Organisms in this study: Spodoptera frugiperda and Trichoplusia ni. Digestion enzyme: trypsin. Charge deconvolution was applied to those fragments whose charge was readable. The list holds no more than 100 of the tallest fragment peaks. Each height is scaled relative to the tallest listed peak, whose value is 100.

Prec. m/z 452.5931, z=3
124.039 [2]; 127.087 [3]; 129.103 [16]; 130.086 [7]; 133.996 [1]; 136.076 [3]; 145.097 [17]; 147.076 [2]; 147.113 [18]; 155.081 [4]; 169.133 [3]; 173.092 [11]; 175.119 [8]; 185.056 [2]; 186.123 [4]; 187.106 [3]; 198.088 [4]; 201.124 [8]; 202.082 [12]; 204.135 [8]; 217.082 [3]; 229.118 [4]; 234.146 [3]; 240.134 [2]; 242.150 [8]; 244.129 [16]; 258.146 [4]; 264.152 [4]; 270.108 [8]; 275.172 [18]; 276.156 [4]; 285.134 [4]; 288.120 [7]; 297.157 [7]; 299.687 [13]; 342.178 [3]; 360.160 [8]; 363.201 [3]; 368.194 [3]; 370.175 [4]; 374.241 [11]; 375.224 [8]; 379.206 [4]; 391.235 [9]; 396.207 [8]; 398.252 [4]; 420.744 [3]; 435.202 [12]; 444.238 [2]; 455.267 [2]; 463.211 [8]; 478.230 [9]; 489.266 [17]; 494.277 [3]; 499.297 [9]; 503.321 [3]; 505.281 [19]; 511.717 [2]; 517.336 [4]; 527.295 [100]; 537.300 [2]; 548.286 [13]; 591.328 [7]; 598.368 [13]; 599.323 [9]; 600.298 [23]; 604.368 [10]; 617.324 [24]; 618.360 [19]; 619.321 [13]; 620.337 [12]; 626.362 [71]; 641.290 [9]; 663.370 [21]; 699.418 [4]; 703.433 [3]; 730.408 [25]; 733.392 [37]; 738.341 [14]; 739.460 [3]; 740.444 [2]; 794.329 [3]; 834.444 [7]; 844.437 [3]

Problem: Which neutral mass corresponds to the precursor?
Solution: (m/z − 1.00728) × 3 = 1354.757 Da.

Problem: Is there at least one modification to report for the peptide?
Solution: No, none to report.

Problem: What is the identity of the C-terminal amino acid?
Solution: K, that is, lysine.

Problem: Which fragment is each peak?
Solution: b2-NH3(2+) (127.087); y1-H2O (129.103); y1-NH3 (130.086); y1 (147.113); y2-H2O (258.146); b4(2+) (264.152); y2 (276.156); int(QNV) (342.178); y3 (375.224); b3 (398.252); y4 (489.266); a4 (499.297); b4 (527.295); a5 (598.368); y5-H2O (599.323); y5-NH3 (600.298); y5 (617.324); b5 (626.362); y6 (730.408)

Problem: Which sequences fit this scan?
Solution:
1. IRQEVIQNVEK, 0.99

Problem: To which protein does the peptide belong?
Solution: Histone-lysine N-methyltransferase PRDM9-like (LOC113499065, A0A7E5W3M4, Trichoplusia ni), residues 347 to 357.

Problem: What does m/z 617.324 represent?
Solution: The m/z 617.324 peak is y5, meaning the last 5 residues (QNVEK), charge 1+.

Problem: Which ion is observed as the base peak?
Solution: Peak at m/z 527.295, assigned b4: the first 4 residues (IRQE), charge 1+.

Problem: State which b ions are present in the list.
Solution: b3, b4 and b5.